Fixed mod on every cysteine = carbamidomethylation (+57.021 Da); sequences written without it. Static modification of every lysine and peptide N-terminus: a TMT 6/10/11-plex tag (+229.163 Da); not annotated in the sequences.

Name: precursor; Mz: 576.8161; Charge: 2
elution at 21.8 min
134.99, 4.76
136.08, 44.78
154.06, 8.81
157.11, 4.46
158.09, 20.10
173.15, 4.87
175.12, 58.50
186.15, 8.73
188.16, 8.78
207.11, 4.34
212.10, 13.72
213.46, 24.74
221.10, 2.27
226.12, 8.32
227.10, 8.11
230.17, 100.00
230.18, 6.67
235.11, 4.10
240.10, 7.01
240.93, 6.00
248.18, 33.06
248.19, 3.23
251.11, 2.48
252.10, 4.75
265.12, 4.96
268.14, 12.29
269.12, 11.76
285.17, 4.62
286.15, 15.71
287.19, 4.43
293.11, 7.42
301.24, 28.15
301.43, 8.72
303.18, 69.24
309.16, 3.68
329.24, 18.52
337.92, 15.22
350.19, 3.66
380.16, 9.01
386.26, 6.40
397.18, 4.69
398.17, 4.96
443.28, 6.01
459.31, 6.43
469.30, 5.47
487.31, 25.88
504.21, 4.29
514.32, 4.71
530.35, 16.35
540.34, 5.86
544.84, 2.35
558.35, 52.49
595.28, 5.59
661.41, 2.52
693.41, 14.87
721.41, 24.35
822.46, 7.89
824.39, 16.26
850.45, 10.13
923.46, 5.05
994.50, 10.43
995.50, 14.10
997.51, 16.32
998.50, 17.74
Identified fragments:
mz,ion
175.12,y1 +R
303.18,y2 +Q
595.28,y4 +YE
824.39,y7 +GTA
329.24,b1 +V
386.26,b2 +G
487.31,b3 +T
558.35,b4 +A
721.41,b5 +Y
850.45,b6 +E
157.11,y1-18
158.09,y1-17
285.17,y2-18
286.15,y2-17
469.30,b3-18
540.34,b4-18
301.24,a1
459.31,a3
530.35,a4
693.41,a5
822.46,a6
207.11,internal-AY-28
235.11,internal-AY
265.12,internal-YE-28
293.11,internal-YE
136.08,immonium Y
230.17,cleaved tag
Likeliest peptide: VGTAYEQR
Confidence: 99%
Modifications: only the fixed ones
Elemental formula: C47[13C]4H82N13[15N]O16
Monoisotopic mass: 1151.6138 Da
Precursor mass error: +3.4 ppm
Intensity explained: 65%
Source protein: WD repeat-containing protein WRAP73 (Wrap73, Q9JM98)
Position in protein: 449-456
Protein's organism: Mus musculus
Order taken from the database: none

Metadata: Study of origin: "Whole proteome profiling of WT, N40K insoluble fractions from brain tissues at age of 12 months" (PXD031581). The sample derives from Mus musculus. Sample conditions: run type: fraction series; material: hippocampus; time: 12 months of age; extract: RIPA-insoluble fraction (8 M urea, 2% SDS); tmt mix: wild type and N40K transgenic; fraction: 35. Cleavage enzyme: trypsin. Instrument: Q Exactive HF, HCD.